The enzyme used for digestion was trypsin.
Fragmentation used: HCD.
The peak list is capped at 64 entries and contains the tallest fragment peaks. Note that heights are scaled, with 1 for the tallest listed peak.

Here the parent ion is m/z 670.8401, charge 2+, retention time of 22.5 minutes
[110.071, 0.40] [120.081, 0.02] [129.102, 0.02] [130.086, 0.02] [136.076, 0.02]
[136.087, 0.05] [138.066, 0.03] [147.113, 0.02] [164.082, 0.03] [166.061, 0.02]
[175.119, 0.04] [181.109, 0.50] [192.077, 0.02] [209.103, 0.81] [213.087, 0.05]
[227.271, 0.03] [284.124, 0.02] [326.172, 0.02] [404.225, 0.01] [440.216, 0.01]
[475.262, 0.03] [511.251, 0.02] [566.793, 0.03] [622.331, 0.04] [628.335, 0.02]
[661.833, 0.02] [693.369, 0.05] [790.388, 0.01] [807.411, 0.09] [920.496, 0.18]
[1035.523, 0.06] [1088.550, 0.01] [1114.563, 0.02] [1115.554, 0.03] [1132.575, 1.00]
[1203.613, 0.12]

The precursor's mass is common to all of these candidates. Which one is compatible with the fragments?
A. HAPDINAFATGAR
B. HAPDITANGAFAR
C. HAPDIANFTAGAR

Answer: A

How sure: very strong, 99%
Ion assignments: 175.12 (y1), 404.23 (y4), 475.26 (y5), 622.33 (y6), 693.37 (y7), 807.41 (y8), 920.50 (y9), 1035.52 (y10), 1132.58 (y11), 566.79 (y11++), 1203.61 (y12), 209.10 (b2), 790.39 (y8-NH3), 1114.56 (y11-H2O), 1115.55 (y11-NH3), 181.11 (a2), 661.83 (precursor-H2O++), 213.09 (int(PD)), 284.12 (int(APD)), 326.17 (int(PDI)), 440.22 (int(PDIN)), 511.25 (int(PDINA)), 110.07 (H immonium), 120.08 (F immonium)